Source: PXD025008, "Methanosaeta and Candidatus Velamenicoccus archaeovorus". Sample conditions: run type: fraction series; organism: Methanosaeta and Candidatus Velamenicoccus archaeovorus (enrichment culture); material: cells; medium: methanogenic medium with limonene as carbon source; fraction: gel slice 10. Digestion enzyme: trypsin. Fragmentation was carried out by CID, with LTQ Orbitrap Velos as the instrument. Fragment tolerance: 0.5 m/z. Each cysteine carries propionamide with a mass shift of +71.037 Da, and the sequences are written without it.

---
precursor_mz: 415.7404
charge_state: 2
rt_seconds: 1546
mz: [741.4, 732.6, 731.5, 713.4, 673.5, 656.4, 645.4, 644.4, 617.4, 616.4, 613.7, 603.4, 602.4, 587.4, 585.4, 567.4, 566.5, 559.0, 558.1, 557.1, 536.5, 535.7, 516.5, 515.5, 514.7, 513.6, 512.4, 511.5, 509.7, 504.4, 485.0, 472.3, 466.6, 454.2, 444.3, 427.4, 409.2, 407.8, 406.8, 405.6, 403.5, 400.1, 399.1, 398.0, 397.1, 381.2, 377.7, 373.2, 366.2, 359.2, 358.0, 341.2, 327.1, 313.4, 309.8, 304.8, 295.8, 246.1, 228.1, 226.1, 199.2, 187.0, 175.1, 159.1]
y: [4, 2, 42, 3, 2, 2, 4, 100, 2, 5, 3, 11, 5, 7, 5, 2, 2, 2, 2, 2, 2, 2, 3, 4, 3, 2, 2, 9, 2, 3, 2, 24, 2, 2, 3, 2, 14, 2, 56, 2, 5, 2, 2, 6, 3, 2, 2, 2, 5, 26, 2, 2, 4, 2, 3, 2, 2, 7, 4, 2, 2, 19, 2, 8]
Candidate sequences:
1) VSGDILAR (confidence 0.99)
PTMs: none
Cleavages seen: 5 of 7
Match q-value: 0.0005
Order not fixed by the main ion series: D4-L6
Peaks accounted for: [(159.1, "a2"), (175.1, "y1"), (187.0, "b2"), (246.1, "y2"), (359.2, "b4 or y3"), (366.2, "y7++"), (406.8, "parent-H2O++"), (472.3, "b5 or y4"), (585.4, "b6"), (587.4, "y5"), (644.4, "y6"), (645.4, "y6 M+1"), (713.4, "y7-H2O"), (731.5, "y7"), (732.6, "y7 M+1")]